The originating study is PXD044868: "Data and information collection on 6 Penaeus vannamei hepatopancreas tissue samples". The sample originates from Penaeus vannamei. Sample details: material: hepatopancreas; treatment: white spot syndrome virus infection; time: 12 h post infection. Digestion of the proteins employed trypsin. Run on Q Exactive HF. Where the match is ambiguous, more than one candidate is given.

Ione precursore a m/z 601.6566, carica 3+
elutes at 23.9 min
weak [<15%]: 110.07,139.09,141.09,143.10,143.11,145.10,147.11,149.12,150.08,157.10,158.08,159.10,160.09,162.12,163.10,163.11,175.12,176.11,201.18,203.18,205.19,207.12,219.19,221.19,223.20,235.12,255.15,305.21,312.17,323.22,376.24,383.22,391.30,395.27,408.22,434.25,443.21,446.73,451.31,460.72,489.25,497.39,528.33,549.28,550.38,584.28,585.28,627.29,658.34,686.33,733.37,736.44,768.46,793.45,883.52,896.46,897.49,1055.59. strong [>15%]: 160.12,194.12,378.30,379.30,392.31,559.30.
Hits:
1) (+304.21)-EDHPHFADVK(+304.21)	probable, 90%
PTMs: an iTRAQ 8-plex tag on the N-terminus and an iTRAQ 8-plex tag on K10 | Molecular formula: C67[13C]14H123N21[15N]2O23 | Precursor error: -5.1 ppm | Share of listed intensity explained: 15% | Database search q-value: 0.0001 | Taxon: Penaeus vannamei | Measured neutral mass: 1801.948 Da | Residues the ladder does not order: P4-H5, A7-D8
Assignments: 559.30 y7++; 451.31 y1; 110.07 imm H; 305.21 intact tag; 549.28 b2; 434.25 b1; 686.33 b3; 550.38 y2; 460.72 b5++; 883.52 y5; 658.34 a3; 736.44 y4; 627.29 b8++